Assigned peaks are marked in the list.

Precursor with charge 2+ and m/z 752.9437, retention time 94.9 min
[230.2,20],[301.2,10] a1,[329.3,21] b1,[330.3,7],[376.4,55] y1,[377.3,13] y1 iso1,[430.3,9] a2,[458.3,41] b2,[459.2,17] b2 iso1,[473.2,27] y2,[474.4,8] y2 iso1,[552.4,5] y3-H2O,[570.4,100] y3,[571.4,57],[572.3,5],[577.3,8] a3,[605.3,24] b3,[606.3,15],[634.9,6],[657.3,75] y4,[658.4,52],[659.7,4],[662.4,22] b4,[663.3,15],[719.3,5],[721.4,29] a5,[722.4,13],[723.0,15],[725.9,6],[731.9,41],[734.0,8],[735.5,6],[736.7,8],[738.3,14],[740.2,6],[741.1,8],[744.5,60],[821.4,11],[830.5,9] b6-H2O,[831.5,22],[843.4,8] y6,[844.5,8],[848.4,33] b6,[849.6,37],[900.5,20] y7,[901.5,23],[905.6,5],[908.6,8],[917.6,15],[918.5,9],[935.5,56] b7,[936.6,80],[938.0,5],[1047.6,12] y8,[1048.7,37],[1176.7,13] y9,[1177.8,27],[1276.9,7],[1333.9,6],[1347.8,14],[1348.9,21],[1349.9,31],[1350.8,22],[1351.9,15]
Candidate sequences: {"(tmt)-VEFGSVSPPK(tmt)": "almost certain, 99%"}
PTMs: a TMT 6/10/11-plex tag on the N-terminus and a TMT 6/10/11-plex tag on K10; Mass error: +1.7 ppm; Neutral mass: 1503.873 Da

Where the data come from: Organism: Paratrimastix pyriformis. Conditions of this sample: material: cells; tmt channels: differential centrifugation subcellular fractions (LOPIT). Cleavage enzyme: trypsin. Instrument = Orbitrap Fusion; fragmentation = CID. Fragment m/z values are accurate only to about 0.5.